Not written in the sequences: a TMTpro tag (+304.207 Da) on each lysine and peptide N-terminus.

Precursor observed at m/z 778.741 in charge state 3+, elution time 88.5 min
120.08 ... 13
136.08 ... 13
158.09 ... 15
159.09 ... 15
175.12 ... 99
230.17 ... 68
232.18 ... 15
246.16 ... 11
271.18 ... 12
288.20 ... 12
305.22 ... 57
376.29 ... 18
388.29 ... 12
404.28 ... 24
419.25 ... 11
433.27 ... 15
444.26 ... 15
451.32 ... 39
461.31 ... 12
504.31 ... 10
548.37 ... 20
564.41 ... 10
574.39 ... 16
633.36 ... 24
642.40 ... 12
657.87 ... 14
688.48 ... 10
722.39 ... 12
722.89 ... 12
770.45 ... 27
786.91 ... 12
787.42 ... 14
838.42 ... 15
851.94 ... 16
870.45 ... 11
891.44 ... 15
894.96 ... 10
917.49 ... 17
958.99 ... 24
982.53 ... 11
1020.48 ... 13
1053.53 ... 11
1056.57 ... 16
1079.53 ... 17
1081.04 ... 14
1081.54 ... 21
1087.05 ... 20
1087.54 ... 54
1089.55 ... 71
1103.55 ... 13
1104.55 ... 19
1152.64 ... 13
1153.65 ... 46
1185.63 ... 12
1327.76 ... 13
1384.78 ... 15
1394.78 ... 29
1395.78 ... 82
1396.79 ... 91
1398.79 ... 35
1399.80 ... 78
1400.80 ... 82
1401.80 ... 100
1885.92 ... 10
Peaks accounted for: y1 +R (175.12), y2 +L (288.20), y3 +M (419.25), y7 (917.49), y10++ +LQR (657.87), y11++ +E (722.39), y12++ +E (786.91), b1 +Q (433.27), b2 +A (504.31), b3 +E (633.36), b5 +EE (891.44), b6 +E (1020.48), y1-NH3 (158.09), y2-NH3 (271.18), y8-NH3 (1056.57), cleaved tag (305.22), y11++ 13C (722.89), y12++ 13C (787.42)
Ranking:
* QAEEEELQREQLQMLR (confidence 99%)
Explained intensity: 23%
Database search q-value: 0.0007
Taxon: Mus musculus
Precursor neutral mass: 2333.201 Da

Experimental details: The sample was obtained from Mus musculus. Conditions of this sample: run type: fraction series; material: cerebellum; fraction: 30. Peptides were generated by digestion with trypsin. Which instrument and fragmentation? Orbitrap Exploris 480 and HCD.